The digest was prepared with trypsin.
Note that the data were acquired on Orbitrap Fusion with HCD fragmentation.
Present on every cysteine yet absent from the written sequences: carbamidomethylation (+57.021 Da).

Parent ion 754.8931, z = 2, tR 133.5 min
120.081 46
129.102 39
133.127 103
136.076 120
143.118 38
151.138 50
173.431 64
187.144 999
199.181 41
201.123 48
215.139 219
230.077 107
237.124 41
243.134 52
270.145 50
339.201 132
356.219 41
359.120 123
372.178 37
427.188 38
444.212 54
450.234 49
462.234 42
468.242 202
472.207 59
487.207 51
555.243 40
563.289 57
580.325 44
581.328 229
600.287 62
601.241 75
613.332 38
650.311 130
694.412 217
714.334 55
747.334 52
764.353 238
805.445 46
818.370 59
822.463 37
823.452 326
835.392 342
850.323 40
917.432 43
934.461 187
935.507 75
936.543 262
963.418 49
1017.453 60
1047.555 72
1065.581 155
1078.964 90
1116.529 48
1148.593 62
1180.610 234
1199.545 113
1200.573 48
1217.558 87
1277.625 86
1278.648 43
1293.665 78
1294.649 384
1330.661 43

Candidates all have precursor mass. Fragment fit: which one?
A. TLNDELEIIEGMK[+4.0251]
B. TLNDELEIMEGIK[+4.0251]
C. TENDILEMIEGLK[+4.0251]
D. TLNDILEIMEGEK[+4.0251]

A = TLNDELEIIEGMK[+4.0251].

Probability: 99%
Marked peaks:
151.138 → y1
339.201 → y3
468.242 → y4
581.328 → y5
694.412 → y6
823.452 → y7
936.543 → y8
1065.581 → y9
1180.610 → y10
1294.649 → y11
215.139 → b2
444.212 → b4
133.127 → y1-H2O
450.234 → y4-H2O
805.445 → y7-H2O
1277.625 → y11-NH3
427.188 → b4-NH3
555.243 → b5-H2O
187.144 → a2
230.077 → internal ND
243.134 → internal EL
356.219 → internal LEI
359.120 → internal NDE
372.178 → internal ELE
472.207 → internal LNDE
487.207 → internal DELE